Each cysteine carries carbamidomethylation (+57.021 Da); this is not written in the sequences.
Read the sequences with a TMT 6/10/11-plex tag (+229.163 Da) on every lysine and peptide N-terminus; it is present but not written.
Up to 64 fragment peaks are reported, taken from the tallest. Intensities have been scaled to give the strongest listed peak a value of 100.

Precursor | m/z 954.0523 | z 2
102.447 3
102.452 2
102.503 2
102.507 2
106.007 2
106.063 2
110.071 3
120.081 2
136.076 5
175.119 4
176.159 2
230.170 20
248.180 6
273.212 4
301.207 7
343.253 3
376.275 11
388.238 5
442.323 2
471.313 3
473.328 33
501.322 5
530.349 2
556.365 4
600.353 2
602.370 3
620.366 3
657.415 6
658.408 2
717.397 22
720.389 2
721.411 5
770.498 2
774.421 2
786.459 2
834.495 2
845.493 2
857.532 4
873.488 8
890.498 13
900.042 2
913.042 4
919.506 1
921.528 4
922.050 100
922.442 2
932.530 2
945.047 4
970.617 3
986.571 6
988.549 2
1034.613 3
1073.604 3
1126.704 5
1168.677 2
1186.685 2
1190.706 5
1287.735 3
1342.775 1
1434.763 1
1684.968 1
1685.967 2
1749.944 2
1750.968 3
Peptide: ASLTDGVLSITM[+15.9949]PK
Match confidence: 0.99
Modifications: oxidation on M12; Elemental formula: C78[13C]8H149N17[15N]2O26S; Calculated monoisotopic mass: 1906.0851 Da; Bond coverage: 13 of 13; From protein: Hsp20/alpha crystallin family protein (DQK91_13530, A0A6P1ZIB0); Protein's organism: Oceanidesulfovibrio marinus
Assignments:
mz,ion
376.275,y1+ +K
473.328,y2+ +P
620.366,y3+ +M[+15.9949]
721.411,y4+ +T
834.495,y5+ +I
921.528,y6+ +S
1034.613,y7+ +L
1190.706,y9+ +GV
301.207,b1+ +A
388.238,b2+ +S
501.322,b3+ +L
602.370,b4+ +T
717.397,b5+ +D
774.421,b6+ +G
873.488,b7+ +V
986.571,b8+ +L
1073.604,b9+ +S
1186.685,b10+ +I
1287.735,b11+ +T
1434.763,b12+ +M[+15.9949]
556.365,y3-CH4SO+
657.415,y4-CH4SO+
770.498,y5-CH4SO+
857.532,y6-CH4SO+
970.617,y7-CH4SO+
1126.704,y9-CH4SO+
1342.775,y11-CH4SO+
1168.677,b10-H2O+
273.212,a1+
845.493,a7+
922.050,precursor-CH4SO++
945.047,precursor-H2O++
230.170,cleaved tag

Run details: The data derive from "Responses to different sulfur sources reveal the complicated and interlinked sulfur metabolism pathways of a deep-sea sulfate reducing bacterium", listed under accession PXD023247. Sample organism: Oceanidesulfovibrio marinus. Conditions of this sample: run type: fraction series; strain: CS1; material: cells. Enzyme: trypsin. Run on Q Exactive Plus, fragmented with HCD.